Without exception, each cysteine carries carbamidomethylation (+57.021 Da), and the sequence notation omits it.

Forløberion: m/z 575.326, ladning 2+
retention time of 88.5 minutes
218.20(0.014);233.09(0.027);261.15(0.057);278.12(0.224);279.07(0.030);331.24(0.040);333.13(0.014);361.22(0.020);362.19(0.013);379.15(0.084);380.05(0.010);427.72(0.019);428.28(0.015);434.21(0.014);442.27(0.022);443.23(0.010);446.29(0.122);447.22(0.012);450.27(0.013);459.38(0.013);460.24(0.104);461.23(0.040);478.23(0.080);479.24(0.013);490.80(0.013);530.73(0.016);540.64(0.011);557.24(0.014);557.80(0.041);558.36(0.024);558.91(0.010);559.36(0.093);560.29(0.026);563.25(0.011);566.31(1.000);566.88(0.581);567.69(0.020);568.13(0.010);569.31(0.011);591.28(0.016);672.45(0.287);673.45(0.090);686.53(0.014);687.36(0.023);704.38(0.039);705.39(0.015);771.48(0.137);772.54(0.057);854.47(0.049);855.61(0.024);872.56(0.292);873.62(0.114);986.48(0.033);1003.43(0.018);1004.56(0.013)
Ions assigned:
331.24: y_3 +LAK
446.29: y_4 +D
559.36: y_5 +L
672.45: y_6 +L
771.48: y_7 +V
872.56: y_8 +T
278.12: b_2 +YN
379.15: b_3 +T
478.23: b_4 +V
704.38: b_6 +LL
854.47: y_8-18
261.15: b_2-17
460.24: b_4-18
687.36: b_6-17
986.48: b_9-17
566.31: parent-18^2+
380.05: b_3 isotope
447.22: y_4 isotope
479.24: b_4 isotope
560.29: y_5 isotope
673.45: y_6 isotope
705.39: b_6 isotope
772.54: y_7 isotope
873.62: y_8 isotope
Match: YNTVLLDLAK
How sure: 99%
Mods: none | Molecular formula: C53H88N12O16 | Monoisotopic mass: 1148.6441 Da | Intensity explained: 73% | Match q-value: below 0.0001 | Measured neutral mass: 1148.637 Da

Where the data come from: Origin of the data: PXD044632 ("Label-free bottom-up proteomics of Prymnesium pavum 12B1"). The sample was obtained from Prymnesium parvum. The sample: strain: 12B1; material: lyophilized cell pellet; extract: tryptic peptides (urea/SDS lysate). Proteolysis: trypsin. Instrument = Orbitrap Fusion; fragmentation = CID. MS2 resolution: low (0.5 m/z tolerance).